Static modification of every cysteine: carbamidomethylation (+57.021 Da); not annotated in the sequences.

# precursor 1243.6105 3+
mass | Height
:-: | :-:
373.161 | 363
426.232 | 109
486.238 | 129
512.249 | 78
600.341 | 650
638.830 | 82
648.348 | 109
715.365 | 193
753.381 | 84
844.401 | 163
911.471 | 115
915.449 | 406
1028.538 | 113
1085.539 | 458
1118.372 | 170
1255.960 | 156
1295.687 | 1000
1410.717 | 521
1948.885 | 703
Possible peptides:
1) GEWLPGLASPDYLTGSLAGDNGFDPLGLAEDPENLK - strong, 90%
Mods: none
Elemental formula: C167H250N40O57
Calculated mass: 3727.7894 Da
Mass error: +5.4 ppm
Matched intensity: 70%
Backbone bonds with an ion: 11 of 35
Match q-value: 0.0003
Protein match: Chlorophyll a-b binding protein 4, chloroplastic (LHCA4, P27521)
Order not fixed by the main ion series: G1-L4, P5-L7, A8-S9, P10-F23, P25-L26, P32-K36
Annotated peaks: 600.341 -> y5 | 715.365 -> y6 | 844.401 -> y7 | 915.449 -> y8 | 1028.538 -> y9 | 1085.539 -> y10 | 1295.687 -> y12 | 648.348 -> y12²⁺ | 1410.717 -> y13 | 486.238 -> b4 | 753.381 -> b7 | 911.471 -> b9

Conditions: In terms of species, the sample is from Arabidopsis thaliana. Sample conditions: strain: Col-0; time: 2.5 weeks growth; medium: soil, 16 hour photoperiod. The proteins underwent trypsin digestion. Mass spectrometer: Q Exactive.